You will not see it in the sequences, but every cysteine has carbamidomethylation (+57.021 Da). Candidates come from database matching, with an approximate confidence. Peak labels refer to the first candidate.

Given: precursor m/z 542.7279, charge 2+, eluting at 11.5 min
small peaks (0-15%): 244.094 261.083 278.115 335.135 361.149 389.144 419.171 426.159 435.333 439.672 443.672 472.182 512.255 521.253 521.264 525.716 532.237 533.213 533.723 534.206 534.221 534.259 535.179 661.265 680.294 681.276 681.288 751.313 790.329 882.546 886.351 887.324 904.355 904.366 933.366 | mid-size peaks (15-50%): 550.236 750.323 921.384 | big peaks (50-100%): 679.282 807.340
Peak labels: 244.094 int(EN); 261.083 b2-NH3; 278.115 b2; 335.135 b3; 389.144 b4-NH3; 419.171 y3-NH3; 533.213 y4-NH3; 533.723 p-H2O^2+; 550.236 y4; 661.265 y5-H2O; 679.282 y5; 750.323 y6; 807.340 y7; 904.355 y8-NH3; 921.384 y8
Match: YNGAENTCR
Conf.: 0.99
PTMs: only the fixed ones; Molecular formula: C42H65N15O17S; Monoisotopic mass: 1083.4404 Da; Error: +0.8 ppm; Share of listed intensity explained: 69%; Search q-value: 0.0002; Source protein: Solute-binding protein family 5 domain-containing protein (NEF87_002286, A0ABY6HR69); Protein's organism: Candidatus Lokiarchaeum

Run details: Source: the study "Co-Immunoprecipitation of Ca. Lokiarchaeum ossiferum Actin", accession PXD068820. Sample from Candidatus Lokiarchaeum ossiferum. Recorded for this sample: material: formaldehyde-crosslinked cell lysate; treatment: IgG beads (control); extract: immunoprecipitation, on-bead digest. Cleavage enzyme: trypsin. MS used: timsTOF HT.